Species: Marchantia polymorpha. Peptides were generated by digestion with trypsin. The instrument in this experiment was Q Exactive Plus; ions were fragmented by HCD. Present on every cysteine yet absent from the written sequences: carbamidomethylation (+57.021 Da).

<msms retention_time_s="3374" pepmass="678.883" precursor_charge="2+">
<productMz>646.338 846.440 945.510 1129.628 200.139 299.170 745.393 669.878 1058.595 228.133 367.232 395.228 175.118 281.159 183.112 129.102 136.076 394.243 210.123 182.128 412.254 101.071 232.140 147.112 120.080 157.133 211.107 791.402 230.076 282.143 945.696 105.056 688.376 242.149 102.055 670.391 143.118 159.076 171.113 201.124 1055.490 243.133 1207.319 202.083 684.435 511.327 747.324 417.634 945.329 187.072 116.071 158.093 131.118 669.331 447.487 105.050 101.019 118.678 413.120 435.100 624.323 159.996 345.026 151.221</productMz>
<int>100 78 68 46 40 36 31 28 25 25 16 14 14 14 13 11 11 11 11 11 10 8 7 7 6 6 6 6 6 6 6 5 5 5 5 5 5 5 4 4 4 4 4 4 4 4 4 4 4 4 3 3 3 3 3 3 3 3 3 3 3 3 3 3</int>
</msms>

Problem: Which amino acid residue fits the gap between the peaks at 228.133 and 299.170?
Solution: Difference 71.037, in line with alanine (A) (residue mass 71.037).

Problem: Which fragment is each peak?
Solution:
175.118: y1
232.140: y2
688.376: y7
745.393: y8
846.440: y9
945.510: y10
1058.595: y11
1129.628: y12
228.133: b2
299.170: b3
412.254: b4
511.327: b5
158.093: y1-NH3
210.123: b2-H2O
211.107: b2-NH3
281.159: b3-H2O
282.143: b3-NH3
394.243: b4-H2O
395.228: b4-NH3
101.071: a1
200.139: a2
669.878: precursor-H2O^2+
143.118: VA-CO internal
159.076: TG internal
171.113: VA internal
183.112: VT-H2O internal
201.124: VT internal

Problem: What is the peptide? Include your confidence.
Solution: QVAIVTGANTGIGR - 99%